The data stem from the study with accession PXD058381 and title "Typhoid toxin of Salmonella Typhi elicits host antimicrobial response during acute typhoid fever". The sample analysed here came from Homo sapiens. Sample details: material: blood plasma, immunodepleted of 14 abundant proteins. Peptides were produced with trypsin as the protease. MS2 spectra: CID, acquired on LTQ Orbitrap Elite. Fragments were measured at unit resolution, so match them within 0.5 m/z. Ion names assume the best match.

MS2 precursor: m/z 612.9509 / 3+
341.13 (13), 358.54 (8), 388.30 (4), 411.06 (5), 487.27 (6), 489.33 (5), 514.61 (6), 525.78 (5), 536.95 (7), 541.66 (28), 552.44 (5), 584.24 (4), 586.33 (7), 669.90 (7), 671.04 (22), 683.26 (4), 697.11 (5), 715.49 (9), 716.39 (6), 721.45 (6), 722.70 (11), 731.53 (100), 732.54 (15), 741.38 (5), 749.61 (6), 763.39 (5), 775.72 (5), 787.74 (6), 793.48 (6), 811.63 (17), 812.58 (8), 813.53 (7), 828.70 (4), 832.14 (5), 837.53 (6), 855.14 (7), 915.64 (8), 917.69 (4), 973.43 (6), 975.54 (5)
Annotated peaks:
y6 715.49
y8 915.64
y10++ 552.44
y13++ 731.53
y14++ 811.63
y14+++ 541.66
y15++ 855.14
y13-H2O++ or y13-NH3++ 722.70
Sequences that fit: {"QSC(+57.02)PTC(+57.02)STSLLNGHFK": "99%"}
Modifications: carbamidomethylation on C3 and carbamidomethylation on C6; Theoretical neutral mass: 1835.8295 Da; Error: +0.8 ppm; Matched intensity: 47%; Backbone bonds with an ion: 6 of 15; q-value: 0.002; Protein match: Inter-alpha-trypsin inhibitor heavy chain H1 (ITIH1, P19827); Precursor neutral mass: 1835.831 Da; Cleavage: one end was not made by the enzyme